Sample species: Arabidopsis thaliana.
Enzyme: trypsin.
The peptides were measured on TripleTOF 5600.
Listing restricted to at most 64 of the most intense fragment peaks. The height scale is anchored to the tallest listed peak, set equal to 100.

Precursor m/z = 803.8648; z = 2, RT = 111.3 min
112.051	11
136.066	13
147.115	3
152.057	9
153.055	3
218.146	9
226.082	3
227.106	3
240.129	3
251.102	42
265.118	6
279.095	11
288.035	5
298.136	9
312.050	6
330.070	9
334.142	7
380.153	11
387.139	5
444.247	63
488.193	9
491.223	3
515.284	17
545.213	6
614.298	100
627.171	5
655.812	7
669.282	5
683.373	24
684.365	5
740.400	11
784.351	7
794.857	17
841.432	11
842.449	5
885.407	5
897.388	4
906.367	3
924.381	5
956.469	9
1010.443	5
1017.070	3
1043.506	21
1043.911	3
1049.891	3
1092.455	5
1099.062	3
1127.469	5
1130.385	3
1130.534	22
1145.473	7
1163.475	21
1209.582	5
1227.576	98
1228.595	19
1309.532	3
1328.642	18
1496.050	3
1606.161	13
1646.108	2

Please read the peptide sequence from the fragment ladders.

The precursor's neutral mass is 1605.715 Da, given m/z 803.8648 and charge 2+.

y-ion ladder, read starting at the C-terminus, from H2O plus a proton (19.018):
y1 147.115: +128.097 = K
y2 218.146: +71.031 = A
y4 444.247: +226.101 = possibly E + P
y5 515.284: +71.037 = A
y7 683.373: +168.089 = possibly A + P
y8 740.400: +57.027 = G
y9 841.432: +101.032 = T
y10 956.469: +115.037 = D
y11 1043.506: +87.037 = S
y12 1130.534: +87.028 = S
y13 1227.576: +97.042 = P
y14 1328.642: +101.066 = T
Taking the last y ion from MH+ leaves 278.08 = possibly D + Y, or M + M(+15.99)

b fragments, read from the N-terminus, starting with one proton (1.007):
b2 279.095: +278.088 = possibly D + Y, or M + M(+15.99)
b3 380.153: +101.058 = T
b 1092.455: +712.302 = an open gap
b 1163.475: +71.020 = A

The steps fix <gap 278.088>TPSSDTG<gap 168.089>A<gap 226.101>AK, where a mass stands for residues that they leave open.

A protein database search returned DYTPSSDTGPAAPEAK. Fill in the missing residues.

- DY: calculated 278.090, observed 278.088
- PA: calculated 168.090, observed 168.089
- PE: calculated 226.095, observed 226.101
Calculated mass 1605.716 Da; observed 1605.715 Da.

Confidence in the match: high, 99%
Ions assigned: {"y1": 147.12, "y2": 218.15, "a2": 251.10, "int. YT": 265.12, "b2": 279.10, "b3": 380.15, "y4": 444.25, "y5": 515.28, "y13²⁺": 614.30, "y14-H2O²⁺": 655.81, "y7": 683.37, "y8": 740.40, "parent-H2O²⁺": 794.86, "y9": 841.43, "y10": 956.47, "y11": 1043.51, "b11": 1092.46, "y12": 1130.53, "b12-H2O": 1145.47, "b12": 1163.48, "y13-H2O": 1209.58, "y13": 1227.58, "y14": 1328.64}